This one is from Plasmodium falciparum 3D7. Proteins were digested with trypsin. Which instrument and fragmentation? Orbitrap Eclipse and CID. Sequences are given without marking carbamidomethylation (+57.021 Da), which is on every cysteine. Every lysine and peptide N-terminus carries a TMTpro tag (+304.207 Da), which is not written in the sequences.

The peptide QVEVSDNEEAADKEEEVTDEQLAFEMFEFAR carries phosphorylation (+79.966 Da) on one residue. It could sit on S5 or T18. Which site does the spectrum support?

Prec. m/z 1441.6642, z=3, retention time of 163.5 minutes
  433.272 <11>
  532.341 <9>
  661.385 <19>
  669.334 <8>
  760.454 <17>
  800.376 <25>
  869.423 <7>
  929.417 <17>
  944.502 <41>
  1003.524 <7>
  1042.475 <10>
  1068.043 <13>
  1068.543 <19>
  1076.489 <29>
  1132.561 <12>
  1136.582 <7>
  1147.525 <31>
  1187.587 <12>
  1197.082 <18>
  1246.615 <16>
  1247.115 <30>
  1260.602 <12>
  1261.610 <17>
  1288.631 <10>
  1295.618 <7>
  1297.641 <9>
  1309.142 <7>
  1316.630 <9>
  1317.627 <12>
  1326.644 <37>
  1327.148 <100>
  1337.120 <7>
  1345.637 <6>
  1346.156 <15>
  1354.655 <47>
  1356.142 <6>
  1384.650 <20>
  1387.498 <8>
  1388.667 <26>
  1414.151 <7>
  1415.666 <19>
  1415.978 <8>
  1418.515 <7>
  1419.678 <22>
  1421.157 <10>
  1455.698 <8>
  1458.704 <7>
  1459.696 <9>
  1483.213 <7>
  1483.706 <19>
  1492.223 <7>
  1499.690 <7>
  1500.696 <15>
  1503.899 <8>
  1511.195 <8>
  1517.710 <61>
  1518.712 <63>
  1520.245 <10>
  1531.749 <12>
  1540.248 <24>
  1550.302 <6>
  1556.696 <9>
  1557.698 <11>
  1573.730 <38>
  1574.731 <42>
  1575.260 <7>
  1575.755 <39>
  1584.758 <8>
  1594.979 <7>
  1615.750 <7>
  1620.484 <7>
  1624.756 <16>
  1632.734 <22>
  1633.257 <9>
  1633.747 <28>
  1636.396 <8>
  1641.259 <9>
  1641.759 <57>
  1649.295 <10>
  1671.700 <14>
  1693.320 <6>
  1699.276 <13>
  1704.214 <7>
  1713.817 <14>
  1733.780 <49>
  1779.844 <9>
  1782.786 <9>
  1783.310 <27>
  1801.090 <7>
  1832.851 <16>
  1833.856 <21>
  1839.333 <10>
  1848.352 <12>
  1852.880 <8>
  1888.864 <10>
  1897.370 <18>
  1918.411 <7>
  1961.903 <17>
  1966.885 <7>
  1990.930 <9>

So it is S5: QVEVS(+79.97)DNEEAADKEEEVTDEQLAFEMFEFAR. The ion evidence from y19^2+ at 1326.644, y21^2+ at 1419.678 and y14 at 1733.780 matches a modified S5 and not a modification on T18.

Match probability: 0.99
Fragment assignments: 669.33 = y5, 800.38 = y6, 929.42 = y7, 1076.49 = y8, 1147.53 = y9, 1260.60 = y10, 1388.67 = y11, 1517.71 = y12, 1632.73 = y13, 1733.78 = y14, 1832.85 = y15, 1961.90 = y16, 1326.64 = y19^2+, 1419.68 = y21^2+, 1641.26 = y25^2+, 433.27 = b1, 532.34 = b2, 661.39 = b3, 760.45 = b4, 1042.48 = b6, 1556.70 = b11, 1671.70 = b12, 1295.62 = b17^2+, 1499.69 = y12-H2O, 1500.70 = y12-NH3, 1317.63 = y19-H2O^2+, 1511.20 = y23-NH3^2+, 944.50 = b6-H3PO4, 1187.59 = b8-H3PO4, 1316.63 = b9-H3PO4, 1458.70 = b11-H3PO4, 1573.73 = b12-H3PO4, 1003.52 = b13-H3PO4^2+, 1068.04 = b14-H3PO4^2+, 1132.56 = b15-H3PO4^2+, 1197.08 = b16-H3PO4^2+, 1246.62 = b17-H3PO4^2+, 1337.12 = b18-H2O^2+, 1354.66 = b19-H3PO4^2+, 1483.21 = b21-H3PO4^2+, 1575.26 = b23-H3PO4^2+, 1615.75 = b23-NH3^2+, 1068.54 = b14-H3PO4^2+ M+1, 1247.12 = b17-H3PO4^2+ M+1, 1261.61 = y10 M+1, 1327.15 = y19^2+ M+1, 1459.70 = b11-H3PO4 M+1, 1483.71 = b21-H3PO4^2+ M+1, 1518.71 = y12 M+1, 1557.70 = b11 M+1, 1574.73 = b12-H3PO4 M+1, 1633.75 = y13 M+1, 1833.86 = y15 M+1